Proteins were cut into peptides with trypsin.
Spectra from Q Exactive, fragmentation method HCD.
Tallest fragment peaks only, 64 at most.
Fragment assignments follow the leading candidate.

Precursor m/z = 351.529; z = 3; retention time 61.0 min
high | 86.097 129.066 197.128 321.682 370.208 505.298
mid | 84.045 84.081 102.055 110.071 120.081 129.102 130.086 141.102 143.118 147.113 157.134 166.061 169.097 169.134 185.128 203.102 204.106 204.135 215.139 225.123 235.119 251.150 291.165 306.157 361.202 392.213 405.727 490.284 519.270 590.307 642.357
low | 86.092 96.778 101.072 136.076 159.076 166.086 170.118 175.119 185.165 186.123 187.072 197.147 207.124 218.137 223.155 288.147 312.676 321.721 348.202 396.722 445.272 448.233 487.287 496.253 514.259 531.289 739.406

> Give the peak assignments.
y1 147.113, y2 204.135, y3 291.165, y4 392.213, y5 505.298, y6 642.357, y6^2+ 321.682, y7 739.406, y7^2+ 370.208, y8^2+ 405.727, y1-18 129.102, y1-17 130.086, y2-18 186.123, y5-18 487.287, y6-18^2+ 312.676, y7-18^2+ 361.202, y8-18^2+ 396.722, b2-18 225.123, a1 102.055, a2 215.139, internal AP-28 141.102, internal IA-28 157.134, internal AP 169.097, internal IA 185.128, internal PH-28 207.124, internal HL-28 223.155, internal PH 235.119, internal HL 251.150, internal APH 306.157, internal PHL 348.202, immonium E-18 84.045, immonium K-17 84.081, immonium L/I 86.097, immonium H 110.071

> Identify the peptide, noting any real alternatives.
- EIAPHLTSGK, probability 99%

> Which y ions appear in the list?
y1, y2, y3, y4, y5, y6, y7 and y8.

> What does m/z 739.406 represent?
The m/z 739.406 peak is y7, meaning the last 7 residues (PHLTSGK), charge 1+.

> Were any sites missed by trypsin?
No missed cleavages.